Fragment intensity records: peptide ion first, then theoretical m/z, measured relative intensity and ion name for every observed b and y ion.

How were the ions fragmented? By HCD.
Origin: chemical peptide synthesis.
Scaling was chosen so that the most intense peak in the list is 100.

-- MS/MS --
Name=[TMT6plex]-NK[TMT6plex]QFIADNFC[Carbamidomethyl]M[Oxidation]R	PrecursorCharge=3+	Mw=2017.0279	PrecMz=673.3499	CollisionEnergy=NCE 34
MZ  rel_int  Ion
175.119  21  y1
322.154  1  y2
344.213  12  b1
351.239  15  b2++
415.268  42  b3++
482.185  1  y3
488.803  70  b4++
545.345  46  b5++
580.863  19  b6++
638.377  100  b7++
695.398  54  b8++
743.296  9  y5
768.932  23  b9++
829.530  3  b3
848.948  8  b10++
858.323  2  y6
929.360  4  y7
976.598  3  b4
1042.444  3  y8

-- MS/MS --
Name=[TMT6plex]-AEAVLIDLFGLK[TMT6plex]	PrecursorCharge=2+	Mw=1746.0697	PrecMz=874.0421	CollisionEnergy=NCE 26
MZ  rel_int  Ion
301.207  21  b1
376.276  55  y1
430.250  40  b2
489.360  14  y2
501.287  37  b3
546.381  64  y3
600.355  80  b4
693.450  43  y4
713.440  64  b5
806.534  91  y5
826.524  59  b6
921.561  61  y6
941.551  100  b7
1034.645  50  y7
1054.635  35  b8
1147.729  54  y8
1201.703  32  b9
1246.797  24  y9
1258.724  15  b10
1317.834  26  y10
1371.808  22  b11
1446.877  15  y11

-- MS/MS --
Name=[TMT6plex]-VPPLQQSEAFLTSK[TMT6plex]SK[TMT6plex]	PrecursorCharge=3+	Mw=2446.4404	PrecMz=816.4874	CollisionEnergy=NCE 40
MZ  rel_int  Ion
329.239  100  b1
376.276  24  y1
410.786  3  y3++
426.291  8  b2
454.302  7  y4++
463.308  21  y2
504.826  14  y5++
523.344  3  b3
561.368  12  y6++
634.903  12  y7++
636.428  24  b4
670.421  17  y8++
734.942  8  y9++
764.487  16  b5
778.458  19  y10++
820.566  10  y3
842.488  13  y11++
892.545  4  b6
906.517  10  y12++
907.598  22  y4
963.059  7  y13++
979.577  2  b7
1008.645  33  y5
1011.585  15  y14++
1060.112  39  y15++
1108.620  3  b8
1121.729  22  y6
1179.657  4  b9
1268.798  15  y7
1326.725  3  b10
1339.835  13  y8
1468.878  6  y9
1555.910  8  y10
1683.968  3  y11
1812.027  1  y12

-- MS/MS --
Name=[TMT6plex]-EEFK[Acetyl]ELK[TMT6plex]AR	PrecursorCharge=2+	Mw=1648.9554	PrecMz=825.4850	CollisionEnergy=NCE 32
MZ  rel_int  Ion
175.119  87  y1
246.156  22  y2
358.753  5  y4++
359.213  98  b1
488.255  100  b2
508.327  6  y6++
581.861  40  y7++
603.414  19  y3
635.324  33  b3
646.382  55  y8++
702.911  52  b7++
716.498  94  y4
738.429  50  b8++
805.429  48  b4
845.541  30  y5
934.472  70  b5
1015.646  39  y6
1047.556  22  b6
1162.715  65  y7
1291.757  56  y8
1404.814  11  b7
1475.851  41  b8

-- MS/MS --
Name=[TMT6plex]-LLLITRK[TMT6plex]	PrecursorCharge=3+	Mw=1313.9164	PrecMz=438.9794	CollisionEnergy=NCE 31
MZ  rel_int  Ion
266.692  4  y2++
317.216  5  y3++
343.254  17  b1
373.758  3  y4++
376.276  44  y1
430.300  6  y5++
456.338  58  b2
470.331  17  b6++
486.842  25  y6++
569.422  100  b3
633.424  2  y3
682.506  28  b4
746.509  2  y4
783.554  7  b5
859.593  2  y5
972.677  2  y6

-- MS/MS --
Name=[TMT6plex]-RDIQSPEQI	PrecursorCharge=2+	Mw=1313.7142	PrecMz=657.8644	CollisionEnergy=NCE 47
MZ  rel_int  Ion
132.102  36  y1
260.160  16  y2
371.724  88  b4++
386.271  52  b1
415.240  60  b5++
463.766  34  b6++
486.256  8  y4
501.298  100  b2
528.288  36  b7++
592.317  4  b8++
614.382  56  b3
742.441  42  b4
829.473  22  b5
926.526  2  b6
1055.568  14  b7

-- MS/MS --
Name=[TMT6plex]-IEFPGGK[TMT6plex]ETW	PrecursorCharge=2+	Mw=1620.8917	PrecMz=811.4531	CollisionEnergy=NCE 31
MZ  rel_int  Ion
205.097  2  y1
343.254  28  b1
472.297  63  b2
502.274  5  y7++
575.808  3  y8++
594.363  11  b7++
619.365  48  b3
658.884  30  b8++
709.408  35  b9++
716.418  4  b4
773.440  4  b5
792.445  5  y4
830.461  4  b6
849.467  9  y5
906.488  9  y6
1003.541  100  y7
1150.609  37  y8
1279.652  38  y9

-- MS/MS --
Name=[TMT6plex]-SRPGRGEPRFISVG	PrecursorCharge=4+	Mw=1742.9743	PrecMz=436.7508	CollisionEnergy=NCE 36
MZ  rel_int  Ion
175.108  23  y2
237.155  41  b2++
261.831  5  b5+++
314.192  8  b4++
317.202  8  b1
323.852  59  b7+++
356.203  3  b8+++
388.227  10  y7++
392.243  10  b5++
408.237  64  b9+++
420.754  5  b6++
457.260  41  b10+++
473.303  3  b2
485.275  44  b7++
494.955  54  b11+++
523.965  100  b12+++
533.801  5  b8++
556.988  5  b13+++
636.346  13  y12++
685.386  8  b10++
775.446  21  y7

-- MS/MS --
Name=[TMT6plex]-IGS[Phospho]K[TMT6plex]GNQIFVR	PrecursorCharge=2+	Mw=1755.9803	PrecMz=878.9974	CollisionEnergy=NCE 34
MZ  rel_int  Ion
175.119  100  y1
274.187  14  y2
343.254  47  b1
400.276  25  b2
421.256  27  y3
534.340  18  y4
595.864  27  y8++
662.398  13  y5
668.873  6  b8++
742.407  14  b9++
776.441  11  y6
833.463  27  y7
1190.721  23  y8

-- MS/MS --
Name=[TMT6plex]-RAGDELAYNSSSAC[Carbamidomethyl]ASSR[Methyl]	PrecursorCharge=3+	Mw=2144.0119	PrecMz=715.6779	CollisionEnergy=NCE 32
MZ  rel_int  Ion
189.135  17  y1
276.167  7  y2
315.182  74  b4++
363.199  17  y3
379.703  48  b5++
434.236  22  y4
436.245  35  b6++
471.764  100  b7++
553.296  60  b8++
594.266  48  y5
610.317  86  b9++
629.357  14  b4
653.833  41  b10++
665.304  53  y6
697.349  29  b11++
740.865  13  b12++
752.336  54  y7
758.399  9  b5
776.384  8  b13++
839.368  62  y8
856.399  7  b14++
926.400  64  y9
942.521  46  b7
1040.443  51  y10
1105.584  13  b8
1203.506  18  y11

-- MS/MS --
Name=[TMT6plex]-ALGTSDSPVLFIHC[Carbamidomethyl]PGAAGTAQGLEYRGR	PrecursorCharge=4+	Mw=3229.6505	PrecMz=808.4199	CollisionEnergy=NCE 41
MZ  rel_int  Ion
175.119  6  y1
232.140  10  y2
276.156  4  y4++
301.207  17  b1
414.291  14  b2
425.730  2  y7++
471.313  15  b3
525.278  2  y9++
551.305  14  y4
572.361  23  b4
604.313  5  y11++
639.831  8  y12++
659.393  12  b5
675.350  6  y13++
680.347  2  y5
703.860  13  y14++
752.387  86  y15++
774.419  84  b6
793.432  3  y6
832.402  40  y16++
850.453  8  y7
861.452  100  b7
864.453  2  b14++
900.932  25  y17++
941.490  3  b16++
957.474  8  y18++
958.504  13  b8
978.512  4  y8
1031.008  9  y19++
1049.549  3  y9
1057.573  63  b9
1087.550  5  y20++
1170.657  29  b10
1185.610  2  y22++
1207.618  5  y11
1278.655  5  y12
1317.725  14  b11
1349.692  4  y13
1406.714  3  y14
1430.809  5  b12
1503.766  11  y15

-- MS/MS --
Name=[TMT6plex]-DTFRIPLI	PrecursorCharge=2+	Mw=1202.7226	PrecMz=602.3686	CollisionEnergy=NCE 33
MZ  rel_int  Ion
132.102  5  y1
245.186  8  y2
342.239  52  y3
345.197  38  b1
375.211  100  b4++
431.753  33  b5++
446.245  13  b2
455.323  10  y4
480.279  14  b6++
536.821  39  b7++
749.414  13  b4
758.492  6  y6
859.540  41  y7
862.498  9  b5

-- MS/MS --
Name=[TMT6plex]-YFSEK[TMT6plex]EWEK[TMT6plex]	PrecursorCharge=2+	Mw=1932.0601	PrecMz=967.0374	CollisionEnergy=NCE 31
MZ  rel_int  Ion
376.276  100  y1
393.234  48  b1
505.318  26  y2
540.302  32  b2
589.353  42  y5++
621.842  15  b6++
627.334  18  b3
653.874  6  y6++
691.398  63  y3
697.390  13  y7++
714.882  9  b7++
756.377  22  b4
770.924  49  y8++
779.403  31  b8++
820.440  28  y4
1113.635  17  b5
1177.698  31  y5
1242.677  58  b6
1306.741  13  y6
1393.773  30  y7
1428.756  18  b7
1540.841  36  y8
1557.799  39  b8